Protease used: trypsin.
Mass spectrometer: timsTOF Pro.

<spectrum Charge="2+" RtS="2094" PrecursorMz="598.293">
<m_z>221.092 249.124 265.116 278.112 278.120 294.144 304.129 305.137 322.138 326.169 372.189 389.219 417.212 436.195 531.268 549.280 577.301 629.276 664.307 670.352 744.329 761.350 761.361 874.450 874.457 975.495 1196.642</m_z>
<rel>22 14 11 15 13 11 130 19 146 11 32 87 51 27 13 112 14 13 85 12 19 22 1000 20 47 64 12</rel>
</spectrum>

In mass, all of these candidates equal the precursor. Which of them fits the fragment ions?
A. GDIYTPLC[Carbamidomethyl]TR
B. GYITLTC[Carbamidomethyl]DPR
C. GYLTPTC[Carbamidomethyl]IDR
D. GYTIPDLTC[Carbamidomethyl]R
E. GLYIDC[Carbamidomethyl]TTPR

GYTIPDLTC[Carbamidomethyl]R, listed as D. Number of matched b and y ions: 2 for A, 3 for B, 4 for C, 8 for D and 0 for E.

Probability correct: 0.99
Annotation:
761.361,y6
322.138,b3
304.129,b3-H2O
549.280,y4
664.307,y5
975.495,y8
417.212,b4-H2O
436.195,y3
221.092,b2
874.450,y7
744.329,y6-NH3
531.268,y4-H2O
326.169,internal IPD
265.116,internal YT
294.144,a3